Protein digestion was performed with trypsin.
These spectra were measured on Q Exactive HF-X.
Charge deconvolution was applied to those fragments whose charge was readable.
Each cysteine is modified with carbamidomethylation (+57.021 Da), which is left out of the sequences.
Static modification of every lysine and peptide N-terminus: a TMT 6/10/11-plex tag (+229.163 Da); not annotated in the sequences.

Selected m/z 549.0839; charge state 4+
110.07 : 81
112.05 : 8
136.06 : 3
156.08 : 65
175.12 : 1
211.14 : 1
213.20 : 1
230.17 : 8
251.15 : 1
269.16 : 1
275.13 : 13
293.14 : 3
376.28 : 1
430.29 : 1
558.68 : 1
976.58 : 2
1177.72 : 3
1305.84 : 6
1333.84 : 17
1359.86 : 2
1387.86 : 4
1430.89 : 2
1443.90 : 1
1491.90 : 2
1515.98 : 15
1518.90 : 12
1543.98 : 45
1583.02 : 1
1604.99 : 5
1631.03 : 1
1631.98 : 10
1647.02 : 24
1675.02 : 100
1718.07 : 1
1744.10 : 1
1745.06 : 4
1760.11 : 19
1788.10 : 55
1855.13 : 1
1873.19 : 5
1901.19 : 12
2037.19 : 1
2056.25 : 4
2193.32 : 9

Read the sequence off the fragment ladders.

Neutral mass 2192.306 Da (precursor m/z 549.0839, 4+).

b ions read from the N-terminal end; the starting point is a proton (1.007):
b 976.58: +975.57 = a stretch that the mass alone does not identify
b 1333.84: +357.26 = K(+229.16)
b 1430.89: +97.05 = P
b 1543.98: +113.09 = L/I
b 1675.02: +131.04 = M
b 1788.10: +113.08 = L/I
b 1901.19: +113.09 = L/I
Spacing between the final b ion and MH+ minus water: 274.11 = possibly H + H

Putting the steps together: (975.57 Da)KPLMLL(274.11 Da). This is not a full sequence. Mass does not tell L from I, so L stands for either.

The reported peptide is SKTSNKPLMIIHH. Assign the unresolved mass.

975.57: (tmt)-SK(tmt)TSN, 975.575 by calculation
274.11: HH, 274.118 by calculation
Its calculated mass is 2192.307 Da, and the precursor gives 2192.306.

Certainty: confident, 99%
Peak labels: 110.07 (H immonium) | 156.08 (y1) | 211.14 (int(PL)) | 230.17 (intact tag) | 251.15 (int(IH)) | 275.13 (y2-H2O) | 293.14 (y2) | 976.58 (b5) | 1305.84 (a6) | 1333.84 (b6) | 1430.89 (b7) | 1515.98 (a8) | 1543.98 (b8) | 1647.02 (a9) | 1675.02 (b9) | 1760.11 (a10) | 1788.10 (b10) | 1873.19 (a11) | 1901.19 (b11) | 2193.32 (p)